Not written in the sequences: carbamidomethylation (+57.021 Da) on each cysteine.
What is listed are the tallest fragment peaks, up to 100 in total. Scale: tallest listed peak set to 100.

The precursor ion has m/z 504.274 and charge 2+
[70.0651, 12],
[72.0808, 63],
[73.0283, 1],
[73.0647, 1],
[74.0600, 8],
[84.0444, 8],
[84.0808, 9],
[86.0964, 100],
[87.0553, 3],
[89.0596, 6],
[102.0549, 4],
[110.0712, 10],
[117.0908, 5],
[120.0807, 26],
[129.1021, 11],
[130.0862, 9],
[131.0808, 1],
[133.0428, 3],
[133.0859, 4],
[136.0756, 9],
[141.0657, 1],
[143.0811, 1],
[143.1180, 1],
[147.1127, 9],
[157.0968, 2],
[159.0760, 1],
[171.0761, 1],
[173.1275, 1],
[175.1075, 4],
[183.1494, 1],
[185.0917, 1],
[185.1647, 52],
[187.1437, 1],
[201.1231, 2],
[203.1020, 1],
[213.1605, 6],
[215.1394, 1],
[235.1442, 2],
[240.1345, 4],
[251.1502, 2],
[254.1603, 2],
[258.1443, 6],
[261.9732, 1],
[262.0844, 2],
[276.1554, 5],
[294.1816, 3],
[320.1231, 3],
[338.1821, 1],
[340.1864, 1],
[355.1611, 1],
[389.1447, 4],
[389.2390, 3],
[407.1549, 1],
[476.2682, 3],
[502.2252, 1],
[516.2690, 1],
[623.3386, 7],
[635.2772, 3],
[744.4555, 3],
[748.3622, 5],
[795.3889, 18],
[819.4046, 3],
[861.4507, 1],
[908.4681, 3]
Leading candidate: VIGDFSLEK (confidence 0.99)
Modified residues: none
Calculated monoisotopic mass: 1006.5335 Da
Share of listed intensity explained: 74%
Bonds covered: 7 of 8
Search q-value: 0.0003
Taxon: Helicobacter pylori
Peaks accounted for: 72.0808: immonium V | 84.0444: immonium E-H2O | 84.0808: immonium K-NH3 | 86.0964: immonium L/I | 102.0549: immonium E | 120.0807: immonium F | 129.1021: y1-H2O+ | 130.0862: y1-NH3+ | 147.1127: y1+ | 173.1275: int. SL-CO | 185.1647: a2+ | 201.1231: int. SL | 213.1605: b2+ | 258.1443: y2-H2O+ | 276.1554: y2+ | 320.1231: int. GDF | 389.2390: y3+ | 407.1549: int. GDFS | 476.2682: y4+ | 623.3386: y5+ | 795.3889: y7+ | 908.4681: y8+

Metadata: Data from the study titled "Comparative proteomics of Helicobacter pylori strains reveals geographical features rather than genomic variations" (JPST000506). Experimental condition: organism: Helicobacter pylori. Proteolysis was carried out with trypsin.